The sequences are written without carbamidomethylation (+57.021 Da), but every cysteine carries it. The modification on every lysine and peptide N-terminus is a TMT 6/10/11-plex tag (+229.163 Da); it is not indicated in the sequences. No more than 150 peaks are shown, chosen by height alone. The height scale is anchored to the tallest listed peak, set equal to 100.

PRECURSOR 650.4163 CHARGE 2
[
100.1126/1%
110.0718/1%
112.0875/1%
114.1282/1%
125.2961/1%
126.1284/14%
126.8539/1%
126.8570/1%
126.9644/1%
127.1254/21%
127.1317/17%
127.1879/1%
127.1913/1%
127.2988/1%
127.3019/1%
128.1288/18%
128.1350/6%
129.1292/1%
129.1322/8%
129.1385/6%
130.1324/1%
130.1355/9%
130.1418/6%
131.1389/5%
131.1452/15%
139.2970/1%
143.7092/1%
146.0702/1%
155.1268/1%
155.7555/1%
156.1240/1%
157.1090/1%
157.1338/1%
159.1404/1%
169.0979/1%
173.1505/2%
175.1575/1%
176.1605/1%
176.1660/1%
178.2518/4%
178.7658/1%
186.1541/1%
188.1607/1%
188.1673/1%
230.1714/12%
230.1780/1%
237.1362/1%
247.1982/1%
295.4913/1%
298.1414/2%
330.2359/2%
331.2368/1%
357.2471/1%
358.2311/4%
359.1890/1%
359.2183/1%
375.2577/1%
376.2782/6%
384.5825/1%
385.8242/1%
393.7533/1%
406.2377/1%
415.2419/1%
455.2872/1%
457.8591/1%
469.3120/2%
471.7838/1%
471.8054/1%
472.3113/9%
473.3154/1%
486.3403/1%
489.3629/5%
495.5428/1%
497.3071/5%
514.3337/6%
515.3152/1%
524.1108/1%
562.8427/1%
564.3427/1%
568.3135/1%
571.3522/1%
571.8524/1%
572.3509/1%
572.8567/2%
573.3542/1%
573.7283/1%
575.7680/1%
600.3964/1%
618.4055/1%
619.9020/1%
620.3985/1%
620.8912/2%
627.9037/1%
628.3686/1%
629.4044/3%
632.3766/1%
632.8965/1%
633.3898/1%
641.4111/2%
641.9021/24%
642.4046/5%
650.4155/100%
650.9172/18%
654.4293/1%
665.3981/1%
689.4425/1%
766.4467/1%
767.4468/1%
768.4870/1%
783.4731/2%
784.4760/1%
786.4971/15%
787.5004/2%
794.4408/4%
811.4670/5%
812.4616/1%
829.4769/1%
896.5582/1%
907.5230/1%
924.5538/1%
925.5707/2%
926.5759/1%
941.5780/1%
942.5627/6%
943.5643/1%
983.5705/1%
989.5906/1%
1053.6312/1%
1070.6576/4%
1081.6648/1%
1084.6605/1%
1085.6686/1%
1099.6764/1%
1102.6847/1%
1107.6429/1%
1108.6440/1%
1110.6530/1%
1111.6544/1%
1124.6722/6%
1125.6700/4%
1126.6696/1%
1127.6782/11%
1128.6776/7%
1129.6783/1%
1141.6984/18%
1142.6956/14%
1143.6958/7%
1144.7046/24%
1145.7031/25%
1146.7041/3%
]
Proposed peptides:
1. QRPAEIK, probability 0.99
PTMs: only the fixed ones
Calculated monoisotopic mass: 1298.8076 Da
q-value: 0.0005
Source protein: Keratin, type I cytoskeletal 14 (KRT14, P02533)
Precursor neutral mass: 1298.818 Da
Order not fixed by the main ion series: none
Annotated peaks: 112.0875 -> Imm-R-NH3, 126.1284 -> reporter ion, 127.1254 -> reporter ion, 127.1317 -> reporter ion, 128.1288 -> reporter ion, 128.1350 -> reporter ion, 129.1292 -> reporter ion, 129.1322 -> reporter ion, 129.1385 -> reporter ion, 130.1324 -> reporter ion, 130.1355 -> reporter ion, 130.1418 -> reporter ion, 131.1389 -> reporter ion, 131.1452 -> reporter ion, 230.1714 -> whole tag, 298.1414 -> int. PAE, 330.2359 -> a1, 331.2368 -> a1 isotope, 358.2311 -> b1, 376.2782 -> y1, 393.7533 -> y5++, 406.2377 -> b5++, 471.8054 -> y6++, 486.3403 -> a2, 489.3629 -> y2, 497.3071 -> b2-NH3, 514.3337 -> b2, 600.3964 -> y3-H2O, 618.4055 -> y3, 641.4111 -> prec-H2O++, 641.9021 -> prec-NH3++, 642.4046 -> prec-NH3++ isotope, 650.4155 -> prec++, 650.9172 -> prec++ isotope, 665.3981 -> b4-NH3, 689.4425 -> y4, 768.4870 -> y5-H2O, 783.4731 -> a5, 784.4760 -> a5 isotope, 786.4971 -> y5, 787.5004 -> y5 isotope, 794.4408 -> b5-NH3, 811.4670 -> b5, 896.5582 -> a6, 907.5230 -> b6-NH3, 924.5538 -> b6, 925.5707 -> y6-NH3, 926.5759 -> y6-NH3 isotope

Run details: The biological material was derived from Desulfitobacterium hafniense DCB-2. Recorded for this sample: strain: DCB-2; material: cells; extract: OFF-Gel peptide fraction; fraction: 12. The enzyme used for digestion was trypsin. MS instrument: Orbitrap Fusion Lumos | fragmentation: HCD.